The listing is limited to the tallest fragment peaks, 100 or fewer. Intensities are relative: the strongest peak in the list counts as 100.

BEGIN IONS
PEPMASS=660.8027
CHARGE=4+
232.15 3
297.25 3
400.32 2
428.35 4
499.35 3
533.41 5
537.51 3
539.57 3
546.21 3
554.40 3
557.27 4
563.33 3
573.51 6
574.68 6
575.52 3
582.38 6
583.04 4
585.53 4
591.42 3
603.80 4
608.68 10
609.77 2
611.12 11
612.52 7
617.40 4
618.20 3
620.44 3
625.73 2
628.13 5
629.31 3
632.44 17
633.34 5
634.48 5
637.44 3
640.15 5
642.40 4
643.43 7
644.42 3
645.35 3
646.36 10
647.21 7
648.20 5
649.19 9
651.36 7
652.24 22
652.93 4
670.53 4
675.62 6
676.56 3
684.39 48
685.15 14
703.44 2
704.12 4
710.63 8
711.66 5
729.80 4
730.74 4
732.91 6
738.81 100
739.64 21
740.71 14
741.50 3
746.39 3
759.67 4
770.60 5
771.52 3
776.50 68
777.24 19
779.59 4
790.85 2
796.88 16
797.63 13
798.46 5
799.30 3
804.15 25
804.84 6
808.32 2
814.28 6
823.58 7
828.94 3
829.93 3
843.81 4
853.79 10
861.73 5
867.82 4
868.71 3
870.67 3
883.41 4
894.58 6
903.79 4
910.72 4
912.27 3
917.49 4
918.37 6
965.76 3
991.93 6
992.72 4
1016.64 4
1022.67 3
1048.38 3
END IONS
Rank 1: GGSIIYGVAHQHAGAMGMTMHGEDGR, very high
Modified residues: none; Calculated monoisotopic mass: 2639.1791 Da; Intensity explained: 32%; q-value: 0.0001; Protein: Stress up-regulated Nod 19 (SELMODRAFT_437681, D8QNU8); Residues: 306-331; Precursor neutral mass: 2639.182 Da
Marked peaks:
232.15	y2
684.39	y20^3
738.81	y21^3
428.35	b5
591.42	b6
646.36	b13^2
652.24	y6-H2O
608.68	y17^3 or b19-NH3^3
611.12	b12^2 or y11^2
710.63	b15^2 or y14^2
804.15	b17^2 or b24^3

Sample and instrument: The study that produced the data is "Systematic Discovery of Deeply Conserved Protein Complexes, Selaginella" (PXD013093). The sample originates from Selaginella moellendorffii. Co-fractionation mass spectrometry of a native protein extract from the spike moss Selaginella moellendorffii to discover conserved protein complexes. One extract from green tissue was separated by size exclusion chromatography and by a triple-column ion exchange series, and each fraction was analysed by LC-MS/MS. Sample conditions: run type: fraction series; material: green tissue; extract: native protein extract, size exclusion chromatography; fraction: SEC fraction 26. Peptides were produced with trypsin as the protease. Instrument: Orbitrap Fusion Lumos. Fragment masses are of low resolution, good to about 0.5 m/z.